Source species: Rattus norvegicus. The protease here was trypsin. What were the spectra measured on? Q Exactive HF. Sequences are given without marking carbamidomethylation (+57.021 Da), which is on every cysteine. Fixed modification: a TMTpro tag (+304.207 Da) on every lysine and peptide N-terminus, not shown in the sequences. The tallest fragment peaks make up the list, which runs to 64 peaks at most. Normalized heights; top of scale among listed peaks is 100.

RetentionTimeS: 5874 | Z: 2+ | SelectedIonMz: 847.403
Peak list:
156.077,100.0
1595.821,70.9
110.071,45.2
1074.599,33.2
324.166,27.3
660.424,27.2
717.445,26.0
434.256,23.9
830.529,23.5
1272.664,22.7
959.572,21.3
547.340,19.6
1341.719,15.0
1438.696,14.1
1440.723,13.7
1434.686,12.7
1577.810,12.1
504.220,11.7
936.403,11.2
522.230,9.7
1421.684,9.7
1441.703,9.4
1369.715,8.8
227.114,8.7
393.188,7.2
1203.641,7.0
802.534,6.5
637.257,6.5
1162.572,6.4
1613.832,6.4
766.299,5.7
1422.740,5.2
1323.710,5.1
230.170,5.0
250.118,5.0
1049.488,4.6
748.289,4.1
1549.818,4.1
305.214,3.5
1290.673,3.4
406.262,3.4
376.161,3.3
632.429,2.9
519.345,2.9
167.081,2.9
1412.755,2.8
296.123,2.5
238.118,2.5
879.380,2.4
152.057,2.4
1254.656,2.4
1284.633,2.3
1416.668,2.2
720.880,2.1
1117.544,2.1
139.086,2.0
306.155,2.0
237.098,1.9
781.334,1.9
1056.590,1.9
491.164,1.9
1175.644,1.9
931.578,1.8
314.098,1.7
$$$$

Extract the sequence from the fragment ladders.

The precursor ion (m/z 847.403, charge 2+) has a neutral mass of 1692.791 Da.

y series, read from the C-terminus, starting from water plus a proton (19.018):
y1 156.077: +137.059 = H
y2 227.114: +71.037 = A
y3 324.166: +97.052 = P
y4 491.164: +166.998 = S(+79.97)
Gap between the last y ion and the whole peptide (MH+): 1202.63 = an unresolved gap

b ions, from the N-terminus, starting at a proton (1.007):
b1 434.256: +433.249 = E with the terminal +304.21
b2 547.340: +113.084 = L/I
b3 660.424: +113.084 = L/I
b4 717.445: +57.021 = G
b5 830.529: +113.084 = L/I
b6 959.572: +129.043 = E
b7 1074.599: +115.027 = D
b8 1203.641: +129.042 = E

The peptide assignment is ELLGLEDES(+79.97)PAH, for which the calculated mass is 1692.793 Da. The mass differences alone cannot distinguish L from I.

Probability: 99%
Ions assigned: 110.071 (imm. H); 156.077 (y1); 227.114 (y2); 305.214 (tag ion); 306.155 (y3-18); 324.166 (y3); 393.188 (y4-98); 406.262 (a1); 434.256 (b1); 491.164 (y4); 519.345 (a2); 522.230 (y5-98); 547.340 (b2); 632.429 (a3); 637.257 (y6-98); 660.424 (b3); 717.445 (b4); 766.299 (y7-98); 802.534 (a5); 830.529 (b5); 879.380 (y8-98); 931.578 (a6); 936.403 (y9-98); 959.572 (b6); 1049.488 (y10-98); 1056.590 (b7-18); 1074.599 (b7); 1162.572 (y11-98); 1175.644 (a8); 1203.641 (b8); 1272.664 (b9-98); 1369.715 (b10-98)